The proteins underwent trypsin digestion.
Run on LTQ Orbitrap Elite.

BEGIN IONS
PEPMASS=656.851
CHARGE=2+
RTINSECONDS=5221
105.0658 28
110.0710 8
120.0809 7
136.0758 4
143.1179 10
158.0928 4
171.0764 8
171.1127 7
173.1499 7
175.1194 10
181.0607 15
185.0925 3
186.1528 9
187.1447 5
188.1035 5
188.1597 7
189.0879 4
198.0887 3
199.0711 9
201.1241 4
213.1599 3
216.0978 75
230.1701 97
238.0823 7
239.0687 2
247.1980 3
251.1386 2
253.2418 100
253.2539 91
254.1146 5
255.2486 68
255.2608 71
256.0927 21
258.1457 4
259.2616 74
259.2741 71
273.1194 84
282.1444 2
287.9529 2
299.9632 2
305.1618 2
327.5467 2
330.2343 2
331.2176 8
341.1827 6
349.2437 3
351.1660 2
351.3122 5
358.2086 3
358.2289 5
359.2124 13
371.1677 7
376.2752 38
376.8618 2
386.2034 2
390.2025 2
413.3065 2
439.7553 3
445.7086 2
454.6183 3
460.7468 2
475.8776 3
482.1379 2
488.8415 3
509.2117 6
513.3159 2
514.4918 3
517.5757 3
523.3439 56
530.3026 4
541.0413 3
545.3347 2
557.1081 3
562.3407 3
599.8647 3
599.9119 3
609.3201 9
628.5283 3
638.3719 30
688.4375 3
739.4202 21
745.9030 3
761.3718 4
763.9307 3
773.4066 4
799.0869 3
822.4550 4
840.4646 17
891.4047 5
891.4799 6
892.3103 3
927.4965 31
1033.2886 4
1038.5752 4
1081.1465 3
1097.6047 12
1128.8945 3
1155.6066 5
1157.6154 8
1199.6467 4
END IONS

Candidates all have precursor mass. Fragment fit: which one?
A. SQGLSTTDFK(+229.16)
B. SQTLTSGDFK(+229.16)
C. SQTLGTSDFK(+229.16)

A

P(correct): 0.99
Peak labels:
  120.0809 Imm-F
  188.1035 a_2
  198.0887 b_2-H2O
  199.0711 b_2-NH3
  216.0978 b_2
  230.1701 whole tag
  256.0927 b_3-NH3
  258.1457 int. GLS
  273.1194 b_3
  358.2086 a_4
  376.2752 y_1
  386.2034 b_4
  523.3439 y_2
  638.3719 y_3
  739.4202 y_4
  822.4550 y_5-H2O
  840.4646 y_5
  927.4965 y_6
  1097.6047 y_8